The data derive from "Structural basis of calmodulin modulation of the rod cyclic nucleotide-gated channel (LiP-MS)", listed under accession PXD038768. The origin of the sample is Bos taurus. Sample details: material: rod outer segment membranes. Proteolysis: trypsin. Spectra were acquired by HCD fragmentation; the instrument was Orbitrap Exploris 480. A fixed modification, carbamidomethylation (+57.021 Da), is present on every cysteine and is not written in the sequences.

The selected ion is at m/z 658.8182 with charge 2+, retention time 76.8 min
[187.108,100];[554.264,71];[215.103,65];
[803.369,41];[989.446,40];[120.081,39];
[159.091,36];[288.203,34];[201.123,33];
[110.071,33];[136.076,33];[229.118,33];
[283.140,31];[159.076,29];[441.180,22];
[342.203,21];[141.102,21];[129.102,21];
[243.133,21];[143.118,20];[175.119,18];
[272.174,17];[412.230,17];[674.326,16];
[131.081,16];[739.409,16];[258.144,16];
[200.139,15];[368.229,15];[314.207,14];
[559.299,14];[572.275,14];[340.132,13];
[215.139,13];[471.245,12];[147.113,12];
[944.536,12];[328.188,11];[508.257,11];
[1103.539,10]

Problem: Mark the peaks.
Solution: 147.11 is y1 +K | 412.23 is y3 +HQ | 559.30 is y4 +F | 674.33 is y5 +D | 803.37 is y6 +E | 989.45 is y7 +W | 215.10 is b2 +DV | 328.19 is b3 +L | 129.10 is y1-H2O | 258.14 is y2-NH3 | 187.11 is a2 | 110.07 is imm(H) | 120.08 is imm(F) | 159.09 is imm(W)

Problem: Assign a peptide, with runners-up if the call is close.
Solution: DVLWEDFHQK
Conf.: near certain, 99%
Not ruled out: n/a

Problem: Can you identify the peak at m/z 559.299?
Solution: The signal at m/z 559.299 corresponds to y4, namely the last 4 residues (FHQK), charge 1+.